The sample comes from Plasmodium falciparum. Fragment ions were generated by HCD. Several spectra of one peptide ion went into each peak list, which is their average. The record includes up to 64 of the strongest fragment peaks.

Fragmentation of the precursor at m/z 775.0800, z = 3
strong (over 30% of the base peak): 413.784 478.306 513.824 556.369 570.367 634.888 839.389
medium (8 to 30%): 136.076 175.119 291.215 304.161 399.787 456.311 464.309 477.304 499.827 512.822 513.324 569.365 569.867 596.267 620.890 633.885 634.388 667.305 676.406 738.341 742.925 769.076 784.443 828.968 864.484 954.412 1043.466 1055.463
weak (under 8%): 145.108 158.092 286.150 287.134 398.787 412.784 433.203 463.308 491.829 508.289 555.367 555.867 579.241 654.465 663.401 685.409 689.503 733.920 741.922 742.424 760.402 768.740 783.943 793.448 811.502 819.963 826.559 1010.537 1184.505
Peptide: [iTRAQ4plex]-K[iTRAQ4plex]K[iTRAQ4plex]HEAIETDTAAYEER - 99%
PTMs: an iTRAQ 4-plex tag on the N-terminus, an iTRAQ 4-plex tag on K1 and an iTRAQ 4-plex tag on K2; Calculated mass: 2322.2181 Da; Intensity explained: 67%; Order taken from the database: K1-K2
Fragment ions:
- y1, 175.119
- y2, 304.161
- y3, 433.203
- y4, 596.267
- y5, 667.305
- y6, 738.341
- y7, 839.389
- y8, 954.412
- y9, 1055.463
- y10, 1184.505
- b2, 689.503
- b3, 826.559
- b3++, 413.784
- b4++, 478.306
- b5++, 513.824
- b6++, 570.367
- b7++, 634.888
- b8++, 685.409
- b9++, 742.925
- b10++, 793.448
- b11++, 828.968
- b12++, 864.484
- b14++, 1010.537
- y1-NH3, 158.092
- y2-H2O, 286.150
- y2-NH3, 287.134
- y4-NH3, 579.241
- b8-H2O++, 676.406
- b9-H2O++, 733.920
- b10-H2O++, 784.443
- b11-H2O++, 819.963
- precursor-H2O+++, 769.076
- imm Y, 136.076
- intact tag, 145.108